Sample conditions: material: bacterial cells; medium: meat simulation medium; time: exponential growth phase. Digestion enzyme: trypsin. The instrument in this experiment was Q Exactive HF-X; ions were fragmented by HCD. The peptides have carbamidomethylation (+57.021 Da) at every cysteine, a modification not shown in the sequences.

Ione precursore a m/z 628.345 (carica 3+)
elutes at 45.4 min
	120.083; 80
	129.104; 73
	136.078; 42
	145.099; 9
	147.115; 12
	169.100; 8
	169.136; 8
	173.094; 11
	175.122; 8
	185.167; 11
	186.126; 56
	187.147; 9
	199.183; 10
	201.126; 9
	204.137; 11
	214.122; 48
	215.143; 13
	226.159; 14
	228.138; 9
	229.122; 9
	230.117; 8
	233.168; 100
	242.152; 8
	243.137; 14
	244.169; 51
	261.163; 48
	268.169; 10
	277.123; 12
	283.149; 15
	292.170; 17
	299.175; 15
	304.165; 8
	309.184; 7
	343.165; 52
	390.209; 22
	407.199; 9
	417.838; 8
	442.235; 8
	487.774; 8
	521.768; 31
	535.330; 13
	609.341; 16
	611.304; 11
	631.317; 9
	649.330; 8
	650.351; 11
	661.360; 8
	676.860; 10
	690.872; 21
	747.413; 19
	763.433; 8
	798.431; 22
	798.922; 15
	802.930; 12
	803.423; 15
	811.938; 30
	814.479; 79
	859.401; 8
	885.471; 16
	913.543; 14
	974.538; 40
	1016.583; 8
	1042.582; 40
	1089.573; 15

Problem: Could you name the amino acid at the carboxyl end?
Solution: K = lysine.

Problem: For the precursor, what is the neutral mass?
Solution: Computed: 1882.013 Da. Method: (m/z − 1.00728) × 3.

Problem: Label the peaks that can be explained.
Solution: 147.115 -> y1 | 244.169 -> y2 | 535.330 -> y4 | 268.169 -> y4++ | 650.351 -> y5 | 974.538 -> y8 | 487.774 -> y8++ | 1089.573 -> y9 | 609.341 -> y10++ | 690.872 -> y11++ | 747.413 -> y12++ | 811.938 -> y13++ | 885.471 -> y14++ | 261.163 -> b2 | 390.209 -> b3 | 129.104 -> y1-H2O | 226.159 -> y2-H2O | 802.930 -> y13-H2O++ | 803.423 -> y13-NH3++ | 233.168 -> a2 | 201.126 -> int(LD-CO) | 215.143 -> int(EL-CO) | 228.138 -> int(NL) | 229.122 -> int(LD) | 243.137 -> int(EL) | 277.123 -> int(FE) | 292.170 -> int(YK) | 407.199 -> int(YKD) | 120.083 -> imm. F | 136.078 -> imm. Y

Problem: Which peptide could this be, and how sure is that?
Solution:
1) LFELYKDPNLDYKPK (0.99)
Looks chimeric with: NVEVPISQLEK/2 at m/z 628.36, with 214.122 -> b2 | 343.165 -> b3 | 442.235 -> b4 | 814.479 -> y7 | 913.543 -> y8